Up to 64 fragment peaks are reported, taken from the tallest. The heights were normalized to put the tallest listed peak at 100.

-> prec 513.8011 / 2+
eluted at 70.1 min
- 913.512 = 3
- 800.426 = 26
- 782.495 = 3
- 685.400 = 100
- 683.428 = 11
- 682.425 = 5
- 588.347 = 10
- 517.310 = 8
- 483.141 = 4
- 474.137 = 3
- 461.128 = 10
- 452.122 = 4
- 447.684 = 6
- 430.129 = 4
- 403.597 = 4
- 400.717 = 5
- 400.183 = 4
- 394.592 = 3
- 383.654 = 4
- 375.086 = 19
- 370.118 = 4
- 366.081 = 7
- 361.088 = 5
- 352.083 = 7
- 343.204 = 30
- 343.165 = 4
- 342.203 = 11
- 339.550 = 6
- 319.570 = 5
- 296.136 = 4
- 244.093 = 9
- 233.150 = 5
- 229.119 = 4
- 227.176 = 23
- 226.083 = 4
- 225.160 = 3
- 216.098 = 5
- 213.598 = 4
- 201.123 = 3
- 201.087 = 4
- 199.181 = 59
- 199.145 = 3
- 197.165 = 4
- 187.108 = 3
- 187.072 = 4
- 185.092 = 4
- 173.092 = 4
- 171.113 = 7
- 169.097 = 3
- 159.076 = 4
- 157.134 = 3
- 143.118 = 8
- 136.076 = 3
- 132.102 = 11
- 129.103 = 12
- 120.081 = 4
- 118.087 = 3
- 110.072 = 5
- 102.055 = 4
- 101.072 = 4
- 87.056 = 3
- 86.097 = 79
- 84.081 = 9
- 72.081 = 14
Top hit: LLDPAQRTL - 99%
Elemental formula: C45H79N13O14 | Calculated mass: 1025.5869 Da | Error: +0.7 ppm | Explained intensity: 60% | Neutral mass: 1025.588 Da | Order not fixed by the main ion series: Q6-R7
Fragment ions: y1 = 132.102 | y2 = 233.150 | y4 = 517.310 | y5 = 588.347 | y6 = 685.400 | y6^2 = 343.204 | y7 = 800.426 | y7^2 = 400.717 | y8 = 913.512 | b2 = 227.176 | b3 = 342.203 | a2 = 199.181 | PA internal = 169.097 | LD-CO internal = 201.123 | LD internal = 229.119 | imm L/I = 86.097 | imm Q = 101.072

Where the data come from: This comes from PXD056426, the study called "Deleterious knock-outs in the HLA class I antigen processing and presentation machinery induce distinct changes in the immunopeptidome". Species: Homo sapiens. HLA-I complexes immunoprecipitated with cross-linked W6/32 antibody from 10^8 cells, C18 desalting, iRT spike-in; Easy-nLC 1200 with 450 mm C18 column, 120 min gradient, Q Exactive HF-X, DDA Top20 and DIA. Sample details: strain: HAP1; material: cultured cells; extract: HLA class I immunopeptides (W6/32 immunoprecipitation). Keep in mind that nobody digested this sample with a protease before measuring it. These are HCD spectra.